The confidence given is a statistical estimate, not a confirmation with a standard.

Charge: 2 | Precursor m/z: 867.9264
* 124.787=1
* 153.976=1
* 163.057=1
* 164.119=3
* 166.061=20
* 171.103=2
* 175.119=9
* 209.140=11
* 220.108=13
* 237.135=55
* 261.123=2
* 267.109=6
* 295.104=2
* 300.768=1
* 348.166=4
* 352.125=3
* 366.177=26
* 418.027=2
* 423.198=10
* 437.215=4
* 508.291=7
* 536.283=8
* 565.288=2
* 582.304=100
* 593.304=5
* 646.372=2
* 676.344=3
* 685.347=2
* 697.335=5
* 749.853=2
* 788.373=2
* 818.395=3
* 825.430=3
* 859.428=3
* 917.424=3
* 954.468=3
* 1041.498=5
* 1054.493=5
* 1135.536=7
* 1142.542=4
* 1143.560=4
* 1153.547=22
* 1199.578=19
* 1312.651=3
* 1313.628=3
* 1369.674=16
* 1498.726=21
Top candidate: VHEGLGTSEKDPYFR
Estimated confidence: 99%
Modified residues: none; Error: +0.5 ppm; Matched intensity: 83%; Bonds covered: 12 of 14; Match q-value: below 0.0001
Annotation:
175.12 y1
209.14 a2
237.14 b2
261.12 internal PY
267.11 internal HE
348.17 b3-H2O
366.18 b3
423.20 b4
437.22 internal HEGL
508.29 a5
536.28 b5
582.30 y4
593.30 b6
676.34 b7-H2O
685.35 y12++
697.34 y5
749.85 y13++
818.40 y14++
825.43 y6
954.47 y7
1041.50 y8
1135.54 b11-H2O
1142.54 y9
1153.55 b11
1199.58 y10
1312.65 y11
1369.67 y12
1498.73 y13

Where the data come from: The study's record names Leishmania tarentolae and Trypanosoma cruzi cruzi. Protease for the digest: trypsin. Which instrument? Q Exactive.